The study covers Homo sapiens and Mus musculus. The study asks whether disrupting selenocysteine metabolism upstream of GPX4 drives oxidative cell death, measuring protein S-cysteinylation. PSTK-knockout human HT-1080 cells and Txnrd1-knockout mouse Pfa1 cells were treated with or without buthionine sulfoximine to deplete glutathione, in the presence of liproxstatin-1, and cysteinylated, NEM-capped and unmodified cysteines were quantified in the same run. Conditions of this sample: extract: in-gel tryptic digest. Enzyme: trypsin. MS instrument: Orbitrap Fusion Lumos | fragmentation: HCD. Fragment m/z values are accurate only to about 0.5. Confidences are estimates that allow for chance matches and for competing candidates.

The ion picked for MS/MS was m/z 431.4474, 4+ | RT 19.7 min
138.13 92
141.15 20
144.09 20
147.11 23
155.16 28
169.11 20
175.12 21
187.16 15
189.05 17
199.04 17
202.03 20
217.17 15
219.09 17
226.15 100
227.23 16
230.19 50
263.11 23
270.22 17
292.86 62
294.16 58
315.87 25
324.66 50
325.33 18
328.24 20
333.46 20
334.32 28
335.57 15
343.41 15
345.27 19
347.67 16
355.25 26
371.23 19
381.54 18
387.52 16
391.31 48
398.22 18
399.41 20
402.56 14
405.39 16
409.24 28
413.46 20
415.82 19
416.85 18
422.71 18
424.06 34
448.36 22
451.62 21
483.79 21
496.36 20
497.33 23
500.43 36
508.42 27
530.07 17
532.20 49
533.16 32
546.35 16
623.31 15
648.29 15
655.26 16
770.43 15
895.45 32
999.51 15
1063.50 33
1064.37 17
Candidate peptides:
1) AM(+15.99)DTPKPAGGDEKDM(+15.99)K (0.99)
Mods: oxidation on M2 and oxidation on M15; Elemental formula: C69H115N19O28S2; Matched intensity: 23%; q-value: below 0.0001; Protein: Proliferation marker protein Ki-67 (MKI67, P46013); Species: Homo sapiens; Neutral mass: 1721.760 Da
Fragment annotation: y1 147.11, b2 219.09, y2 294.16, y6++ 391.31, y11+++ 398.22, y3 409.24, y8++ 448.36, y9++ 483.79, b5 532.20, y5-H2O 648.29, y8 895.45, y10 1063.50, y10 M+1 1064.37